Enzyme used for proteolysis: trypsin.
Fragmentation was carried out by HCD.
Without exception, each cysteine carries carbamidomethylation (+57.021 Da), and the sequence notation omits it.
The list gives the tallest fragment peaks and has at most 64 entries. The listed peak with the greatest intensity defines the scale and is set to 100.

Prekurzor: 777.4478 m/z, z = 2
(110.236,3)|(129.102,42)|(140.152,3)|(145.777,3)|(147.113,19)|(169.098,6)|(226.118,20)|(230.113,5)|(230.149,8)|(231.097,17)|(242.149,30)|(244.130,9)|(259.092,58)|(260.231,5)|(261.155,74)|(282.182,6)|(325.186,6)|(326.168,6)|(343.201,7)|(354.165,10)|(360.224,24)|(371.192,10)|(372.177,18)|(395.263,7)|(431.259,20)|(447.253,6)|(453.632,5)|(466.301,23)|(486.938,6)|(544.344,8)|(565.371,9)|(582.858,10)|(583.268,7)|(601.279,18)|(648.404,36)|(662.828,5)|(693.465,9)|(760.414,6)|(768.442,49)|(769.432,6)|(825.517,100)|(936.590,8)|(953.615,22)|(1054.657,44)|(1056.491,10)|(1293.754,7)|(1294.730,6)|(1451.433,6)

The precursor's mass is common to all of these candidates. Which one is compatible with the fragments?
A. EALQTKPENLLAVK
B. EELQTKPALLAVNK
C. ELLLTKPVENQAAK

B, which is EELQTKPALLAVNK. b and y ions with a match: 1 for A, 12 for B and 1 for C.

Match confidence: very high, 99%
Fragment ions: 129.10 (y1-H2O) | 147.11 (y1) | 169.10 (internal PA) | 230.11 (internal QT) | 230.15 (internal TK) | 231.10 (a2) | 242.15 (internal LQ) | 244.13 (y2-NH3) | 259.09 (b2) | 261.16 (y2) | 282.18 (internal PAL) | 343.20 (y3-NH3) | 354.17 (b3-H2O) | 360.22 (y3) | 371.19 (internal ELQ) | 372.18 (b3) | 395.26 (internal PALL) | 431.26 (y4) | 466.30 (internal PALLA) | 544.34 (y5) | 565.37 (internal PALLAV) | 582.86 (y11-H2O^2) | 583.27 (b5-H2O) | 601.28 (b5) | 648.40 (y12^2) | 768.44 (precursor-H2O^2) | 825.52 (y8) | 936.59 (y9-NH3) | 953.62 (y9) | 1054.66 (y10)